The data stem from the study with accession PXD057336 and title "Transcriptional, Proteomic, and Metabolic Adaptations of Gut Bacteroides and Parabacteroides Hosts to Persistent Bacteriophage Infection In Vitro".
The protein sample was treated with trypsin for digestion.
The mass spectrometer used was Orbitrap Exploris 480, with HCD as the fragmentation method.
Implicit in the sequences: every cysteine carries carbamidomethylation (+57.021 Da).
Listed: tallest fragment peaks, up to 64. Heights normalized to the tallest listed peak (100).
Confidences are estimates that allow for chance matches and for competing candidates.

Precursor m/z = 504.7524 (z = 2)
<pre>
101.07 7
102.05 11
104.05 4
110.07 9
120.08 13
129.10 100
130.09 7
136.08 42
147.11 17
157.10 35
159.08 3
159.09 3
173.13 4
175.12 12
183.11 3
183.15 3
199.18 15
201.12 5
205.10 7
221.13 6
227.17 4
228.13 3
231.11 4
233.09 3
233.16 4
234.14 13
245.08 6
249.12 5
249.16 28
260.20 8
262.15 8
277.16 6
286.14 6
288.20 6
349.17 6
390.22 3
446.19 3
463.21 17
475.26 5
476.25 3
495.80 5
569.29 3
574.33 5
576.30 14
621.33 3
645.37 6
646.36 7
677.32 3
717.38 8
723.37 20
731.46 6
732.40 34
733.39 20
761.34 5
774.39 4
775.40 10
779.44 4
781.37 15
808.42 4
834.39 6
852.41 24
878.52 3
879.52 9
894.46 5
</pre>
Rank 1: GVEFINDSK
Confidence: confident
Could also be: none
PTMs: none; Molecular formula: C44H69N11O16; Calculated monoisotopic mass: 1007.4924 Da; Protein: UDP-N-acetylmuramoylalanine--D-glutamate ligase (murD, A0AAQ0LTS7); Protein positions: 317-325; Taxon: Bacteroides intestinalis; Precursor neutral mass: 1007.490 Da
Matched peaks: 102.05 -> imm. E | 120.08 -> imm. F | 129.10 -> a2+ | 130.09 -> y1-NH3+ | 147.11 -> y1+ | 157.10 -> b2+ | 228.13 -> internal-IN | 234.14 -> y2+ | 286.14 -> b3+ | 349.17 -> y3+ | 446.19 -> y4-NH3+ | 463.21 -> y4+ | 476.25 -> y8++ | 576.30 -> y5+ | 723.37 -> y6+ | 834.39 -> y7-H2O+ | 852.41 -> y7+